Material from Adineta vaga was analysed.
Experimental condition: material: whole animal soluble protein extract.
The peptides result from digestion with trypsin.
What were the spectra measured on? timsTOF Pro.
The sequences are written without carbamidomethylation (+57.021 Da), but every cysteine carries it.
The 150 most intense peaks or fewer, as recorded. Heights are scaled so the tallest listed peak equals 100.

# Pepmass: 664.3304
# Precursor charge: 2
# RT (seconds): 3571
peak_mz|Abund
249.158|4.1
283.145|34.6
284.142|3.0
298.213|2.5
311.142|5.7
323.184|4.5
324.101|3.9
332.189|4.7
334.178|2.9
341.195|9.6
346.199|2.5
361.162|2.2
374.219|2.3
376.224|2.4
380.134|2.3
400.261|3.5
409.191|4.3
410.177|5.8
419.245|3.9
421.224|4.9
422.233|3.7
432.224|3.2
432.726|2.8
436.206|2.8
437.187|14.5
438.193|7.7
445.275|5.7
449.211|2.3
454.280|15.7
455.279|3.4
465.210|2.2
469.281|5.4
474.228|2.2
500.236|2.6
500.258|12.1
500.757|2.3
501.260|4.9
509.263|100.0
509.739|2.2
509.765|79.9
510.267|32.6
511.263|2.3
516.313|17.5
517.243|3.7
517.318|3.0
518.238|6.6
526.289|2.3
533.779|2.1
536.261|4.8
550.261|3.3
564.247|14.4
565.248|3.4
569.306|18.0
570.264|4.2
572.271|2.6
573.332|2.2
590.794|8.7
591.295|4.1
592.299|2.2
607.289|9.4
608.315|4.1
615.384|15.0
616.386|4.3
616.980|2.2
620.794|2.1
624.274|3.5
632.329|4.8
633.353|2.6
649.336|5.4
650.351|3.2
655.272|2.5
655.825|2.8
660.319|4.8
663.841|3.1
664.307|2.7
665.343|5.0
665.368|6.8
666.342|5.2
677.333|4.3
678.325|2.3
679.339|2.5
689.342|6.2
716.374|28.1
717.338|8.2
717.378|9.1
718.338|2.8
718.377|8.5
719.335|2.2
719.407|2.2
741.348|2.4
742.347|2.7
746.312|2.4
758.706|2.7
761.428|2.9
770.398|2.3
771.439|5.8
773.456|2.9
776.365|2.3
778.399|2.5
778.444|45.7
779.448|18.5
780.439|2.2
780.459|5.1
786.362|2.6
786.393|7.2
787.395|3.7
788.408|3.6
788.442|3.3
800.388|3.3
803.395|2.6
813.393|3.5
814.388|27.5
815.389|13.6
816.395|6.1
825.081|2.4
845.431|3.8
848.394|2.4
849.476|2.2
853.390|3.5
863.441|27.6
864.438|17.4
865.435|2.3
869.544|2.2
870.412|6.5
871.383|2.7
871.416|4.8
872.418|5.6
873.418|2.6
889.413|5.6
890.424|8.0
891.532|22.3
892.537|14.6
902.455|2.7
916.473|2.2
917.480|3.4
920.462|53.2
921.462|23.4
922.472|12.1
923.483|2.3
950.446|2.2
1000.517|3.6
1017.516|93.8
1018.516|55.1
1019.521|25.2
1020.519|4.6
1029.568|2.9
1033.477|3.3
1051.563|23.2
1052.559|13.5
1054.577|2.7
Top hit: FYPGFFDLHGK (prob. 0.99)
Mass error: +4.9 ppm
Bond coverage: 8 of 10
Neutral mass: 1326.646 Da
Order taken from the database: H9-K11
Ions assigned: 509.26 = y9 2+, 1017.52 = y9, 509.77 = y9 2+ isotope, 1018.52 = y9 isotope, 920.46 = y8, 283.15 = a2, 510.27 = y9 2+ 2nd isotope, 716.37 = y6, 863.44 = y7, 1019.52 = y9 2nd isotope, 921.46 = y8 isotope, 569.31 = y5, 864.44 = y7 isotope, 454.28 = y4, 564.25 = PGFFD internal, 500.26 = y9-H2O 2+, 922.47 = y8 2nd isotope, 341.20 = y3, 717.38 = y6 isotope, 590.79 = y10 2+, 718.38 = y6 2nd isotope, 311.14 = b2, 1020.52 = y9 3rd isotope, 323.18 = y3-H2O, 677.33 = PGFFDL internal, 591.30 = y10 2+ isotope, 845.43 = y7-H2O, 565.25 = PGFFD internal isotope, 455.28 = y4 isotope, 432.22 = y7 2+, 432.73 = y7 2+ isotope, 902.46 = y8-H2O, 741.35 = b6-H2O, 500.76 = y9-H2O 2+ isotope, 865.44 = y7 2nd isotope, 923.48 = y8 3rd isotope, 465.21 = b4
Apparently also in the isolation window: LYCIYVAIGQK, charge 2, m/z 664.36; its peaks: 437.19 = b3, 445.28 = y4, 516.31 = y5, 615.38 = y6, 778.44 = y7, 891.53 = y8, 1051.56 = y9